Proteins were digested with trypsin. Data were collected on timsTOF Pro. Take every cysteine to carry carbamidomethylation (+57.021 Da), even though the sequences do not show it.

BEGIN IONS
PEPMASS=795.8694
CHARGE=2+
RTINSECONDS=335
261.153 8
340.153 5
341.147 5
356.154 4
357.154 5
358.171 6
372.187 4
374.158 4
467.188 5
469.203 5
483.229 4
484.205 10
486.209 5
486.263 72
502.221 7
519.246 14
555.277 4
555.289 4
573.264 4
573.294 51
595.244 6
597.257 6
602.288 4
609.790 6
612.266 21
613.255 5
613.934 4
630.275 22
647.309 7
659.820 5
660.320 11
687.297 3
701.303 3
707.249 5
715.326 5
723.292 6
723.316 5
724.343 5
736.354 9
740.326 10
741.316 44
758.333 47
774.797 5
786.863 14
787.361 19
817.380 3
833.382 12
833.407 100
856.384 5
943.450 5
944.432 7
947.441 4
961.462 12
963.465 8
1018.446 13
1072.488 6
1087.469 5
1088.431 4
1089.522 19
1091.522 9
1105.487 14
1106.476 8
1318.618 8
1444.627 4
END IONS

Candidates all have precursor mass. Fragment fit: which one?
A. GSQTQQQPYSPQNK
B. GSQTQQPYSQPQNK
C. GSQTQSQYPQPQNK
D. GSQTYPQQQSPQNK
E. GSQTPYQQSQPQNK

A
The matched b and y ions number 15 for A, 10 for B, 8 for C, 8 for D and 6 for E.

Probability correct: 0.99
Peak identities: 261.15 [y2]; 356.15 [b4-H2O]; 358.17 [int. QTQ]; 372.19 [y3-NH3]; 374.16 [b4]; 484.21 [b5-H2O]; 486.26 [y4]; 502.22 [b5]; 555.29 [y5-H2O]; 573.26 [int. PYSPQ]; 573.29 [y5]; 612.27 [b6-H2O]; 613.26 [b6-NH3]; 630.28 [b6]; 659.82 [y11^2+]; 715.33 [y12-NH3^2+]; 736.35 [y6]; 740.33 [b7-H2O]; 741.32 [b7-NH3]; 758.33 [b7]; 786.86 [precursor-H2O^2+]; 787.36 [precursor-NH3^2+]; 833.41 [y7]; 943.45 [y8-H2O]; 944.43 [y8-NH3]; 961.46 [y8]; 1018.45 [b9]; 1072.49 [y9-NH3]; 1087.47 [b10-H2O]; 1089.52 [y9]; 1105.49 [b10]; 1318.62 [y11]; 1444.63 [b13]